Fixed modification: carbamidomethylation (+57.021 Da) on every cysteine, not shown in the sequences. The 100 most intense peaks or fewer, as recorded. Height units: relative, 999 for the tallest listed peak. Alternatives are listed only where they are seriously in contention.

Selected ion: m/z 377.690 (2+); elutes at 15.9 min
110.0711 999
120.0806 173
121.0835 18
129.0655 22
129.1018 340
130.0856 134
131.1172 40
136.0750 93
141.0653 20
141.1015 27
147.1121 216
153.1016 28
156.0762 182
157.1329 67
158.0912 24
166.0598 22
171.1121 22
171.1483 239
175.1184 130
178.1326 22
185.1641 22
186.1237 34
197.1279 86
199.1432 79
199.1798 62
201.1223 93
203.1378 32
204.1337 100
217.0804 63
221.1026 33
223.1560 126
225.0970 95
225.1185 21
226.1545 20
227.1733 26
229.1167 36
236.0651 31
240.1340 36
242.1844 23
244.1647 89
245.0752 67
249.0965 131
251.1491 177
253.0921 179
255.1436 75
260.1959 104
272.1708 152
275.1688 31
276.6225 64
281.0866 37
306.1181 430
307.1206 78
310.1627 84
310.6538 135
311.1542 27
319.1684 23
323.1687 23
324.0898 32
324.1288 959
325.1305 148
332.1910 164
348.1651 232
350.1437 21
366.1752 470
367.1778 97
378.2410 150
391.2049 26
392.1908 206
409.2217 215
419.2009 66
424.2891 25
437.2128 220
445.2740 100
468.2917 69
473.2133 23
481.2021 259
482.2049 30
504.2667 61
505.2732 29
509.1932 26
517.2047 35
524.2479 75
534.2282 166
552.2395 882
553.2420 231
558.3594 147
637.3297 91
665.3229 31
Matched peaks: imm H at 110.07 | b3 at 324.13 | b5 at 552.24 | int(DHL) at 366.18 | b3-H2O at 306.12 | int(DHLD) at 481.20 | b5 M+1 at 553.24 | b4 at 437.21 | b5-H2O at 534.23 | b3 M+1 at 325.13 | int(DHL) M+1 at 367.18 | a6 at 637.33 | b3-H2O M+1 at 307.12 | a5 at 524.25 | b4-H2O at 419.20 | b5++ at 276.62 | y2 at 203.14 | b6 at 665.32 | int(DHLD) M+1 at 482.20
Matches:
1. ADHLDLA: 0.70
Measured neutral mass: 753.365 Da

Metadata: Taxon: Mus musculus. Protein cleavage by trypsin. Fragmentation: HCD; instrument: Q Exactive HF.